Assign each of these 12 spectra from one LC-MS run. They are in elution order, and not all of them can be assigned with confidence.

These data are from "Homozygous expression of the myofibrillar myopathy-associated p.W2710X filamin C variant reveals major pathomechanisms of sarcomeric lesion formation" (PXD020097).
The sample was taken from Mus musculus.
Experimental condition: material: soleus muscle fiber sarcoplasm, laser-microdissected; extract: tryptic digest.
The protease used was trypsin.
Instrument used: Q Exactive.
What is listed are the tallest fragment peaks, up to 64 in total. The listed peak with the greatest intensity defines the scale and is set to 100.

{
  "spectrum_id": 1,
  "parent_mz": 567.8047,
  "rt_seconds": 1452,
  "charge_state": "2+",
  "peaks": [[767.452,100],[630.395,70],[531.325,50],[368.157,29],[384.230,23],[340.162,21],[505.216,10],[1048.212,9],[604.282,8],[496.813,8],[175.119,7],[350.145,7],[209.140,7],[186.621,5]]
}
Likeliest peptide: [Formyl]-TTHHVVSGLR
P(correct): 0.35
Other candidates: anything else 0.65
Fragment annotation:
m/z 175.119: y1
m/z 531.325: y5
m/z 630.395: y6
m/z 767.452: y7
m/z 384.230: y7^2
m/z 368.157: b3
m/z 505.216: b4
m/z 604.282: b5
m/z 350.145: b3-H2O
m/z 340.162: a3

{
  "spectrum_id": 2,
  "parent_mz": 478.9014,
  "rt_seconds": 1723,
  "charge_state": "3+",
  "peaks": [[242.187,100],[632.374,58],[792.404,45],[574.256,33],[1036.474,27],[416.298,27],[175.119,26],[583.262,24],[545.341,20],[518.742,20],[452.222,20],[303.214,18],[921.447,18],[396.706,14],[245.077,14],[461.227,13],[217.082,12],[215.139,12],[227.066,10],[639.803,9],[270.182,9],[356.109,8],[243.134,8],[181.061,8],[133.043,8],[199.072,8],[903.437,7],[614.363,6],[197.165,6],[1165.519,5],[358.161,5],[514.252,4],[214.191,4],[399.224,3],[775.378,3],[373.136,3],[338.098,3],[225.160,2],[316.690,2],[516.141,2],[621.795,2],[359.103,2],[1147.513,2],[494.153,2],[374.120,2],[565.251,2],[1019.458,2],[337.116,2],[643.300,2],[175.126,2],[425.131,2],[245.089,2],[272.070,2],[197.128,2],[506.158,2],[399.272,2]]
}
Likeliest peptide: K[Formyl]LEDEC[Carbamidomethyl]SELKR
P(correct): 0.75
Other candidates: [Formyl]-KLEDEC[Carbamidomethyl]SELKR 0.10
Localization is not certain.
Fragment annotation (top candidate):
m/z 175.119: y1
m/z 303.214: y2
m/z 416.298: y3
m/z 545.341: y4
m/z 632.374: y5
m/z 316.690: y5^2
m/z 792.404: y6
m/z 396.706: y6^2
m/z 921.447: y7
m/z 461.227: y7^2
m/z 1036.474: y8
m/z 518.742: y8^2
m/z 1165.519: y9
m/z 583.262: y9^2
m/z 639.803: y10^2
m/z 270.182: b2
m/z 399.224: b3
m/z 514.252: b4
m/z 643.300: b5
m/z 399.272: y3-NH3
m/z 614.363: y5-H2O
m/z 775.378: y6-NH3
m/z 903.437: y7-H2O
m/z 452.222: y7-H2O^2
m/z 1147.513: y9-H2O
m/z 574.256: y9-H2O^2
m/z 242.187: a2
m/z 199.072: internal SE-H2O
m/z 215.139: internal LE-CO
m/z 217.082: internal SE
m/z 227.066: internal ED-H2O
m/z 243.134: internal LE
m/z 245.077: internal ED
m/z 356.109: internal EDE-H2O
m/z 358.161: internal LED
m/z 374.120: internal EDE
m/z 506.158: internal EC[Carbamidomethyl]SE
m/z 133.043: Imm-C(cam)

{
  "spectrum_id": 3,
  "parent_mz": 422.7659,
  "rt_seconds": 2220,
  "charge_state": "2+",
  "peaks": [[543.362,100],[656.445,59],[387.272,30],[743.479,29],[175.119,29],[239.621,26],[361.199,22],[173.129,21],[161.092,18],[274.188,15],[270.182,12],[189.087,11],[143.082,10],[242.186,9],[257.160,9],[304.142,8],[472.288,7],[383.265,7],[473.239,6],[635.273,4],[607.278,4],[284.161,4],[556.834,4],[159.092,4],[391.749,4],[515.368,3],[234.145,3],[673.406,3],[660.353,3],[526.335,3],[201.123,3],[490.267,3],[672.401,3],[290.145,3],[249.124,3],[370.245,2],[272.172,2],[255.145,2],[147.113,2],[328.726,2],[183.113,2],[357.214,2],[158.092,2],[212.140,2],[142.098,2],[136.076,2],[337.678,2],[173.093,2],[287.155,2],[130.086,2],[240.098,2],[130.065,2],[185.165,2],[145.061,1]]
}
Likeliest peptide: TSIK[Formyl]IVR
P(correct): 0.90
Modifications: formylation on K4
Molecular formula: C37H69N11O11
Error: -0.7 ppm
Cleavages seen: 6 of 6
Fragment annotation:
m/z 175.119: y1
m/z 274.188: y2
m/z 387.272: y3
m/z 543.362: y4
m/z 656.445: y5
m/z 328.726: y5^2
m/z 743.479: y6
m/z 189.087: b2
m/z 158.092: y1-NH3
m/z 257.160: y2-NH3
m/z 370.245: y3-NH3
m/z 526.335: y4-NH3
m/z 284.161: b3-H2O
m/z 161.092: a2
m/z 173.129: internal SI-CO
m/z 183.113: internal SI-H2O
m/z 201.123: internal SI
m/z 242.186: internal IK[Formyl]-CO
m/z 270.182: internal IK[Formyl]
m/z 357.214: internal SIK[Formyl]
m/z 383.265: internal IK[Formyl]I

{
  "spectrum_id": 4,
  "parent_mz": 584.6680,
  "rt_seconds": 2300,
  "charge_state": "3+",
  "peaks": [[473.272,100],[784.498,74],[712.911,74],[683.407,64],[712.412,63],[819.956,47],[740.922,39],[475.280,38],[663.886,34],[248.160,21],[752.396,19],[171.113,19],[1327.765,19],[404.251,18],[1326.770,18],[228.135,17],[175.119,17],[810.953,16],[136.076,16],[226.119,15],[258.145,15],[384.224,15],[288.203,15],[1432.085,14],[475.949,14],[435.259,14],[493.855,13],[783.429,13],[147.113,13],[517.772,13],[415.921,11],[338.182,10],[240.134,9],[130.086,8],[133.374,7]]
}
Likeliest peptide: IGTGPPTESKPVIAK[Formyl]TK
P(correct): 0.90
Modifications: formylation on K15
Molecular formula: C78H134N20O25
Error: -0.4 ppm
Cleavages seen: 9 of 16
Fragment annotation:
m/z 147.113: y1
m/z 248.160: y2
m/z 404.251: y3
m/z 784.498: y7
m/z 1326.770: y12
m/z 663.886: y12^2
m/z 712.412: y13^2
m/z 740.922: y14^2
m/z 819.956: y16^2
m/z 171.113: b2
m/z 130.086: y1-NH3
m/z 810.953: y16-H2O^2
m/z 228.135: internal AK[Formyl]
m/z 240.134: internal K[Formyl]T-H2O
m/z 258.145: internal K[Formyl]T
m/z 712.911: y13^2 iso1
m/z 1327.765: y12 iso1

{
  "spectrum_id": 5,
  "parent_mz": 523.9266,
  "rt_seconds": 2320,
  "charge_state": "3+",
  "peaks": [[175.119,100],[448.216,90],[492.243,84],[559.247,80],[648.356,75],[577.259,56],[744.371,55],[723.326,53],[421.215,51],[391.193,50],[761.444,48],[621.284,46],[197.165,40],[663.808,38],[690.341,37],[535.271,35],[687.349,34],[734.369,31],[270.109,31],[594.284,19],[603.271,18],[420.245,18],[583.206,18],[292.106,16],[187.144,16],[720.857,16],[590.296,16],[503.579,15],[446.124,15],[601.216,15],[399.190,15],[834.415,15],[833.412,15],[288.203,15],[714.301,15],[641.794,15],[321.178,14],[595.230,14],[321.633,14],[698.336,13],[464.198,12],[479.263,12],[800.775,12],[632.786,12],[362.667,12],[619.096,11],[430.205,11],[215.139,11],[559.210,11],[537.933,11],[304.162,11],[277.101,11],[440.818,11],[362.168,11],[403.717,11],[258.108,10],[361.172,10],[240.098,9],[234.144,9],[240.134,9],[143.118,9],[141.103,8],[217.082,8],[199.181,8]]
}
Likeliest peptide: KLAEQELIETSER plus an aluminium ion in place of three protons (+23.958 Da), site not determined
P(correct): 0.90
Fragment annotation:
m/z 175.119: y1
m/z 304.162: y2
m/z 391.193: y3
m/z 492.243: y4
m/z 621.284: y5
m/z 734.369: y6
m/z 594.284: b5
m/z 723.326: b6
m/z 362.168: b6^2
m/z 590.296: b10^2
m/z 698.336: b12^2
m/z 603.271: y5-H2O
m/z 448.216: b4-H2O
m/z 577.259: b5-NH3

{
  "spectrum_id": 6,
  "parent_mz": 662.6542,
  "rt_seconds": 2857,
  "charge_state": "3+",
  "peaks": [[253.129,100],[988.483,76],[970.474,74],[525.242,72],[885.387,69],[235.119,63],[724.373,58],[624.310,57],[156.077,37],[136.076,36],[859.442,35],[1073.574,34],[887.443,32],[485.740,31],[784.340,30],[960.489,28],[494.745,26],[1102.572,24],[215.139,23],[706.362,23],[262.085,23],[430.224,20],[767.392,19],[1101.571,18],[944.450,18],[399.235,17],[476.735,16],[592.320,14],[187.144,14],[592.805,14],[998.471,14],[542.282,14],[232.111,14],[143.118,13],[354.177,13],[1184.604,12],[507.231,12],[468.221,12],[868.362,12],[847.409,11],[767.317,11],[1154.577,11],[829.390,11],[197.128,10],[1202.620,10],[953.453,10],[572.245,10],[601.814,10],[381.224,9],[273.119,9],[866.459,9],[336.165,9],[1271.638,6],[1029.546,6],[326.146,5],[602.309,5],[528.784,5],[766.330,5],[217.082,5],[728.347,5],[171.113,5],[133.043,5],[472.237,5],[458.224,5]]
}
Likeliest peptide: EIRPGGNYTITC[Carbamidomethyl]VGNTPH
P(correct): 0.99
Modifications: carbamidomethylation on C12
Molecular formula: C84H132N26O28S
Error: -0.9 ppm
Cleavages seen: 12 of 17
Fragment annotation:
m/z 156.077: y1
m/z 253.129: y2
m/z 354.177: y3
m/z 468.221: y4
m/z 525.242: y5
m/z 624.310: y6
m/z 784.340: y7
m/z 885.387: y8
m/z 998.471: y9
m/z 399.235: b3
m/z 724.373: b7
m/z 887.443: b8
m/z 988.483: b9
m/z 494.745: b9^2
m/z 1101.571: b10
m/z 1202.620: b11
m/z 601.814: b11^2
m/z 235.119: y2-H2O
m/z 336.165: y3-H2O
m/z 507.231: y5-H2O
m/z 766.330: y7-H2O
m/z 767.317: y7-NH3
m/z 868.362: y8-NH3
m/z 381.224: b3-H2O
m/z 592.320: b6-H2O
m/z 706.362: b7-H2O
m/z 970.474: b9-H2O
m/z 485.740: b9-H2O^2
m/z 542.282: b10-H2O^2
m/z 1184.604: b11-H2O
m/z 592.805: b11-H2O^2
m/z 215.139: a2
m/z 859.442: a8
m/z 960.489: a9
m/z 1073.574: a10
m/z 262.085: internal TC[Carbamidomethyl]
m/z 273.119: internal GNT
m/z 326.146: internal PGGN
m/z 133.043: Imm-C(cam)
m/z 136.076: Imm-Y
m/z 1102.572: b10 iso1

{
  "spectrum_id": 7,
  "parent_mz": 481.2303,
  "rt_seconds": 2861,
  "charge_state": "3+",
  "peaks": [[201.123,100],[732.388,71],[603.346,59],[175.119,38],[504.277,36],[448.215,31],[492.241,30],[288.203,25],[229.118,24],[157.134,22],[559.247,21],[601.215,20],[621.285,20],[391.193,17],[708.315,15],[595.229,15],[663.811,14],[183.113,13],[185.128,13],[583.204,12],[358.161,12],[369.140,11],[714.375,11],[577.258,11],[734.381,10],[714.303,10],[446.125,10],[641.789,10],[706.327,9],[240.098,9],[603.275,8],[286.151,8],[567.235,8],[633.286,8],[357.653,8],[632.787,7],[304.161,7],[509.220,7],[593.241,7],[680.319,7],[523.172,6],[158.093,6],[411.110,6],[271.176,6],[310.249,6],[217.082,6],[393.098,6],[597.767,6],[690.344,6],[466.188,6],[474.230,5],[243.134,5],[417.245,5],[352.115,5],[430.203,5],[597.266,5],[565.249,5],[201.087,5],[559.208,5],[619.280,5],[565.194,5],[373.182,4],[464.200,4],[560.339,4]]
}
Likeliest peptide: LAEQELIETSER + an aluminium ion in place of three protons (+23.958 Da) (site open)
P(correct): 0.90
Fragment annotation:
m/z 175.119: y1
m/z 304.161: y2
m/z 391.193: y3
m/z 492.241: y4
m/z 621.285: y5
m/z 185.128: b2
m/z 595.229: b5
m/z 708.315: b6
m/z 158.093: y1-NH3
m/z 286.151: y2-H2O
m/z 373.182: y3-H2O
m/z 474.230: y4-H2O
m/z 603.275: y5-H2O
m/z 157.134: a2
m/z 567.235: a5
m/z 680.319: a6
m/z 393.098: internal EQE[Cation:Al]-H2O
m/z 411.110: internal EQE[Cation:Al]
m/z 509.220: internal E[Cation:Al]LIE

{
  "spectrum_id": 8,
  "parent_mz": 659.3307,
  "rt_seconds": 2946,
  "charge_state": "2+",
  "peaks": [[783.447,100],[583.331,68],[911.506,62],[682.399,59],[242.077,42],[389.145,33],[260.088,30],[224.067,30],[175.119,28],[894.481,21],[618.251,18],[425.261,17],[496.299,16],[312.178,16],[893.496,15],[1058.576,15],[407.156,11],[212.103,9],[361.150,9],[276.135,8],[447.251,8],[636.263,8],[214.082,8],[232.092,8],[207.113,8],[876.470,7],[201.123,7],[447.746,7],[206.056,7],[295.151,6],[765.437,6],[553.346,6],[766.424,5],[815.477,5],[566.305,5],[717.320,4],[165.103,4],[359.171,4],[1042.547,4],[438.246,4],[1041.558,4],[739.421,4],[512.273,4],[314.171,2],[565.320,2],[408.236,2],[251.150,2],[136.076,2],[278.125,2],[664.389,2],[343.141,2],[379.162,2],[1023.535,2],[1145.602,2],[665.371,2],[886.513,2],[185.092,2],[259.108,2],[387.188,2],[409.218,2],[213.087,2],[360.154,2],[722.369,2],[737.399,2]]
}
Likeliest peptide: [Formyl]-GSSFQTVSALHR
P(correct): 0.90
Modifications: formylation on the N-terminus
Molecular formula: C56H88N18O19
Error: -0.4 ppm
Cleavages seen: 10 of 11
Fragment annotation:
m/z 175.119: y1
m/z 312.178: y2
m/z 425.261: y3
m/z 496.299: y4
m/z 583.331: y5
m/z 682.399: y6
m/z 783.447: y7
m/z 911.506: y8
m/z 1058.576: y9
m/z 1145.602: y10
m/z 260.088: b3
m/z 407.156: b4
m/z 636.263: b6
m/z 295.151: y2-NH3
m/z 408.236: y3-NH3
m/z 565.320: y5-H2O
m/z 566.305: y5-NH3
m/z 664.389: y6-H2O
m/z 665.371: y6-NH3
m/z 765.437: y7-H2O
m/z 766.424: y7-NH3
m/z 893.496: y8-H2O
m/z 894.481: y8-NH3
m/z 447.251: y8-H2O^2
m/z 447.746: y8-NH3^2
m/z 242.077: b3-H2O
m/z 389.145: b4-H2O
m/z 618.251: b6-H2O
m/z 717.320: b7-H2O
m/z 232.092: a3
m/z 379.162: a4
m/z 201.123: internal TV
m/z 251.150: internal LH
m/z 276.135: internal FQ
m/z 409.218: internal SALH

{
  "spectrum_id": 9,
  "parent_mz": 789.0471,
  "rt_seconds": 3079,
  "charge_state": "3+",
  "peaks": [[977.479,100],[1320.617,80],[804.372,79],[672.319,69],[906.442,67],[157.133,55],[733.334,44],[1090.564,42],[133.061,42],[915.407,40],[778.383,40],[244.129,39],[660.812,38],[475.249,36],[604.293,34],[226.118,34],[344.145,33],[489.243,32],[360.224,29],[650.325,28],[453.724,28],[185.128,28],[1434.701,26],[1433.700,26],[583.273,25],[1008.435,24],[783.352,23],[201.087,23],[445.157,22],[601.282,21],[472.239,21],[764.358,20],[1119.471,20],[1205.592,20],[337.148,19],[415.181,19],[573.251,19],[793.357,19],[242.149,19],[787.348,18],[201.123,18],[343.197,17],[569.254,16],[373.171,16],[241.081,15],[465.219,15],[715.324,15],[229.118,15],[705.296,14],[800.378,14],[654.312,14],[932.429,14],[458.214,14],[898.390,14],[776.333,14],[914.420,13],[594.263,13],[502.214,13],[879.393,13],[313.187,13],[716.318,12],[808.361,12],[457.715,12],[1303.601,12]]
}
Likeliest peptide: ALQEAHQQALDDLQAEEDKVN
P(correct): 0.99
Modifications: none
Molecular formula: C98H157N29O39
Error: +0.1 ppm
Cleavages seen: 16 of 20
Fragment annotation:
m/z 133.061: y1
m/z 360.224: y3
m/z 475.249: y4
m/z 604.293: y5
m/z 733.334: y6
m/z 804.372: y7
m/z 932.429: y8
m/z 185.128: b2
m/z 313.187: b3
m/z 650.325: b6
m/z 778.383: b7
m/z 906.442: b8
m/z 453.724: b8^2
m/z 977.479: b9
m/z 489.243: b9^2
m/z 1090.564: b10
m/z 1205.592: b11
m/z 1320.617: b12
m/z 660.812: b12^2
m/z 1433.700: b13
m/z 343.197: y3-NH3
m/z 715.324: y6-H2O
m/z 787.348: y7-NH3
m/z 914.420: y8-H2O
m/z 915.407: y8-NH3
m/z 457.715: y8-H2O^2
m/z 1303.601: b12-NH3
m/z 157.133: a2
m/z 201.087: internal EA
m/z 201.123: internal LD-CO
m/z 229.118: internal LD
m/z 242.149: internal LQ
m/z 244.129: internal DK
m/z 344.145: internal LDD
m/z 373.171: internal EDK
m/z 415.181: internal ALDD
m/z 445.157: internal AEED
m/z 465.219: internal AHQQ
m/z 472.239: internal EDKV
m/z 502.214: internal EEDK
m/z 1434.701: b13 iso1

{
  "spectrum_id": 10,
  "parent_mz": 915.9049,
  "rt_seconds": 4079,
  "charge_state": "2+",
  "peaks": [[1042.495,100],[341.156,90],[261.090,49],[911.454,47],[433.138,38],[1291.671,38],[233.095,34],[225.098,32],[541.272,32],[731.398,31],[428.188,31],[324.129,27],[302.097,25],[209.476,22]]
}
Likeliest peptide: MEGDLNEMEIQLSHAN
P(correct): 0.90
Modifications: none
Molecular formula: C74H119N21O29S2
Error: +1.6 ppm
Cleavages seen: 7 of 15
Fragment annotation:
m/z 341.156: y3
m/z 428.188: y4
m/z 541.272: y5
m/z 911.454: y8
m/z 1042.495: y9
m/z 261.090: b2
m/z 433.138: b4
m/z 324.129: y3-NH3
m/z 233.095: a2
m/z 225.098: internal SH
m/z 302.097: internal EGD

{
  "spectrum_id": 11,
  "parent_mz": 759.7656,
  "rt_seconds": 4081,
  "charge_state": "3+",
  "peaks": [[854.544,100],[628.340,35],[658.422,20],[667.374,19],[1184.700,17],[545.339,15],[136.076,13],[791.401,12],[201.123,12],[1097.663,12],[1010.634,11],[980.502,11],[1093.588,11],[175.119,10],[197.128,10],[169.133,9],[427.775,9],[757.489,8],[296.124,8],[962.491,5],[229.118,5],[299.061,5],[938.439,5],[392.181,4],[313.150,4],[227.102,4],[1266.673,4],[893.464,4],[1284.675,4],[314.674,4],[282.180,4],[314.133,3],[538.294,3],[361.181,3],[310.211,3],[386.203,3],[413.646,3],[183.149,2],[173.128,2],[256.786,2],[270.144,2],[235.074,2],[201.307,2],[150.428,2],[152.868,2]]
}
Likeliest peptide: KQEPIAPESISSK[Formyl]PVIVTGLR
P(correct): 0.90
Modifications: formylation on K13
Molecular formula: C101H173N27O32
Error: +0.4 ppm
Cleavages seen: 12 of 20
Fragment annotation:
m/z 175.119: y1
m/z 545.339: y5
m/z 658.422: y6
m/z 757.489: y7
m/z 854.544: y8
m/z 427.775: y8^2
m/z 1010.634: y9
m/z 1097.663: y10
m/z 1184.700: y11
m/z 386.203: b3
m/z 667.374: b6
m/z 893.464: b8
m/z 980.502: b9
m/z 1093.588: b10
m/z 962.491: b9-H2O
m/z 538.294: b10-H2O^2
m/z 169.133: internal PV-CO
m/z 173.128: internal SI-CO
m/z 197.128: internal PV
m/z 201.123: internal SI
m/z 227.102: internal EP
m/z 282.180: internal PIA
m/z 296.124: internal PES-H2O
m/z 310.211: internal PVI
m/z 314.133: internal PES

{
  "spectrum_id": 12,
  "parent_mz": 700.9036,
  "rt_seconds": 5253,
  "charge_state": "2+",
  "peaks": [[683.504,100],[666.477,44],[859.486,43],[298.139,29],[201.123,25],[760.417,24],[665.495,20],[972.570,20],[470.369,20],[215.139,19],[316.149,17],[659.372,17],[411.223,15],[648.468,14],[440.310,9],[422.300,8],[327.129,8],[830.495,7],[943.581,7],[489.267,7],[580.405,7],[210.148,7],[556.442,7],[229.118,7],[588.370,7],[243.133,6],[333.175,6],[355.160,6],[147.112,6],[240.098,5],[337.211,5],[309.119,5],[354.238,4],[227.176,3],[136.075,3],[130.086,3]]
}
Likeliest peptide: DLSLIVTGLK[Formyl]EGK
P(correct): 0.90
Modifications: formylation on K10
Molecular formula: C62H109N15O21
Error: +0.3 ppm
Cleavages seen: 9 of 12
Fragment annotation:
m/z 147.112: y1
m/z 333.175: y3
m/z 489.267: y4
m/z 659.372: y6
m/z 760.417: y7
m/z 859.486: y8
m/z 972.570: y9
m/z 229.118: b2
m/z 316.149: b3
m/z 130.086: y1-NH3
m/z 298.139: b3-H2O
m/z 411.223: b4-H2O
m/z 201.123: a2
m/z 227.176: internal LI